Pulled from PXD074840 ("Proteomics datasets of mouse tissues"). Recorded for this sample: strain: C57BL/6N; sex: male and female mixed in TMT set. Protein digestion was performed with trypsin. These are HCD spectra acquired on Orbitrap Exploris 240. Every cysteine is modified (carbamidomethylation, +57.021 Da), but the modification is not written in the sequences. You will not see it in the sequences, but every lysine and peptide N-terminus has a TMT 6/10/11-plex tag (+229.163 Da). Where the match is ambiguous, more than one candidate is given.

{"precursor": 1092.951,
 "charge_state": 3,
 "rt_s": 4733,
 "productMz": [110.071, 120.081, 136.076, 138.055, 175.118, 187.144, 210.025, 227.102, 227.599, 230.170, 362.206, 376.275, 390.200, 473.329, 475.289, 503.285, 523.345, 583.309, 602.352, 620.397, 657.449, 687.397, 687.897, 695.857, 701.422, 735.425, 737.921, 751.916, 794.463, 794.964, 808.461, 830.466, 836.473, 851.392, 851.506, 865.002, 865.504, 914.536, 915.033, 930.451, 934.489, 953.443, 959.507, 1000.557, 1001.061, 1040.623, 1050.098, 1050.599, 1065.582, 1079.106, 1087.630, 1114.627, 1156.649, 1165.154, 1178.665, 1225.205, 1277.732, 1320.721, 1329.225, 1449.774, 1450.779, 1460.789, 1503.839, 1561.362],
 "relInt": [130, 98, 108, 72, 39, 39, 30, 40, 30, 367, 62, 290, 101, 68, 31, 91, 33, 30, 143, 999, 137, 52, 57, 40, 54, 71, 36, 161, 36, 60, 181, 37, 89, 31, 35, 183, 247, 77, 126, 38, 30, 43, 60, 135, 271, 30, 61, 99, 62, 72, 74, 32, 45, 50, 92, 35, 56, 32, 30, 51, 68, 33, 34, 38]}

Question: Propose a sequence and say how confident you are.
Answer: CIVVEEGKEILVGDVGATITDPFK
Probability correct: 99%
Other contenders: -

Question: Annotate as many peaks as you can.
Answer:
- y3+, 620.397
- intact tag, 230.170
- y1+, 376.275
- b14++ iso1, 1001.061
- b11++ iso1, 865.504
- b11++, 865.002
- b10++, 808.461
- b9++, 751.916
- b3+, 602.352
- b14++, 1000.557
- b12++ iso1, 915.033
- b1+, 390.200
- y7+, 1050.599
- imm. F, 120.081
- y9+, 1178.665
- b2+, 503.285
- y5+, 836.473
- b12++, 914.536
- y4+, 735.425
- y12+ iso1, 1450.779
- a1+, 362.206
- b15++, 1050.098
- b6+, 959.507
- b8++ iso1, 687.897
- y10+, 1277.732
- b4+, 701.422
- b8++, 687.397
- y12+, 1449.774
- b5+, 830.466
- y2+, 523.345
- b21-NH3++, 1320.721
- b21++, 1329.225

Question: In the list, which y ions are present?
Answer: y1, y2, y3, y4, y5, y7, y9, y10 and y12.